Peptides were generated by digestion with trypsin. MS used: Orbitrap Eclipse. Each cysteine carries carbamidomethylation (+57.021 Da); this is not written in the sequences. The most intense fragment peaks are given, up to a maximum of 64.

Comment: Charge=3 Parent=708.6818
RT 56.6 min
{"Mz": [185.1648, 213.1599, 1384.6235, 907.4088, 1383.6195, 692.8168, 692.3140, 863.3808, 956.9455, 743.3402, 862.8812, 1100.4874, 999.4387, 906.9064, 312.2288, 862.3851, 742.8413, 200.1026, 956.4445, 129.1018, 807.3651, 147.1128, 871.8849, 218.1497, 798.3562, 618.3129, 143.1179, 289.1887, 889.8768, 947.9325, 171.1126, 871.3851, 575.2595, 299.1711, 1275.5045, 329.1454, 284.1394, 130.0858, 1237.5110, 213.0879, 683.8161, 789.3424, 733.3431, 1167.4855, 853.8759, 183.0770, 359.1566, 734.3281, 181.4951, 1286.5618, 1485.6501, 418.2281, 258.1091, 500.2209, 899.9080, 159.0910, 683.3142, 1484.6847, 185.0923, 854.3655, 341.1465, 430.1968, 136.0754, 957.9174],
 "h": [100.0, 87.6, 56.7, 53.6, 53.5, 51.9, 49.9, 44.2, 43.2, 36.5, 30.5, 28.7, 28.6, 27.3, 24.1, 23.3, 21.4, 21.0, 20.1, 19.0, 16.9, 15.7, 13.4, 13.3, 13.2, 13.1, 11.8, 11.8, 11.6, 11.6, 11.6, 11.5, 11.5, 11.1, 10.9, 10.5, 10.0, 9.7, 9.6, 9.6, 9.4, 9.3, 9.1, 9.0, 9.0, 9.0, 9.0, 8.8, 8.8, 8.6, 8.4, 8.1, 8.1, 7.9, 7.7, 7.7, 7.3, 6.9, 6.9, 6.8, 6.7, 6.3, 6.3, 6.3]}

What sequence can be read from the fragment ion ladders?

For the precursor at m/z 708.6818 in charge state 3+, the neutral mass is 2123.024 Da.

y series from the C-terminal end, starting value H2O + H+ (19.018):
y1 147.1128: +128.0950 = K
y2 218.1497: +71.0369 = A
y3 289.1887: +71.0390 = A
y4 418.2281: +129.0394 = E
y6 618.3129: +200.0848 = perhaps A + E (order unknown)
y7 733.3431: +115.0302 = D
y8 862.3851: +129.0420 = E
y9 999.4387: +137.0536 = H
y10 1100.4874: +101.0487 = T
y11 1286.5618: +186.0744 = W
y12 1383.6195: +97.0577 = P
y13 1484.6847: +101.0652 = T
Whole peptide (MH+) minus the last y ion: 639.35 = an unresolved gap

Starting from a proton (1.007), the b series reads from the N-terminus:
b2 213.1599: +212.1526 = perhaps L/I + V (order unknown)
b3 312.2288: +99.0689 = V

Across the two ladders, b 312.2288 to the complement of y 1484.6847: 328.12 = an unresolved gap

Together the steps give [gap 212.1526]V[gap 328.12]TPWTHED[gap 200.0848]EAAK, with each open stretch written as its mass.

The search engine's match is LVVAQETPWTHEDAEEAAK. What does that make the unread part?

212.1526 = LV (calculated 212.152)
328.12 = AQE (calculated 328.138)
200.0848 = AE (calculated 200.080)
Total: 2123.017 Da calculated, 2123.024 Da from the precursor.

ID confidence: very high, 99%
Annotation: 147.1128 = y1+ | 218.1497 = y2+ | 289.1887 = y3+ | 418.2281 = y4+ | 618.3129 = y6+ | 733.3431 = y7+ | 862.3851 = y8+ | 999.4387 = y9+ | 500.2209 = y9++ | 1100.4874 = y10+ | 1286.5618 = y11+ | 1383.6195 = y12+ | 692.3140 = y12++ | 1484.6847 = y13+ | 742.8413 = y13++ | 807.3651 = y14++ | 871.3851 = y15++ | 906.9064 = y16++ | 956.4445 = y17++ | 213.1599 = b2+ | 312.2288 = b3+ | 129.1018 = y1-H2O+ | 130.0858 = y1-NH3+ | 683.3142 = y12-H2O++ | 734.3281 = y13-NH3++ | 798.3562 = y14-H2O++ | 862.8812 = y15-NH3++ | 947.9325 = y17-NH3++ | 185.1648 = a2+ | 143.1179 = int VA-CO | 171.1126 = int VA | 200.1026 = int AQ | 258.1091 = int QE | 284.1394 = int PW | 299.1711 = int VAQ | 329.1454 = int AQE | 341.1465 = int QET-H2O | 359.1566 = int QET | 430.1968 = int AQET | 159.0910 = imm(W) | 683.8161 = y12-H2O++ iso1 | 692.8168 = y12++ iso1 | 743.3402 = y13++ iso1 | 863.3808 = y15-NH3++ iso1 | 871.8849 = y15++ iso1 | 907.4088 = y16++ iso1 | 956.9455 = y17++ iso1 | 1384.6235 = y12+ iso1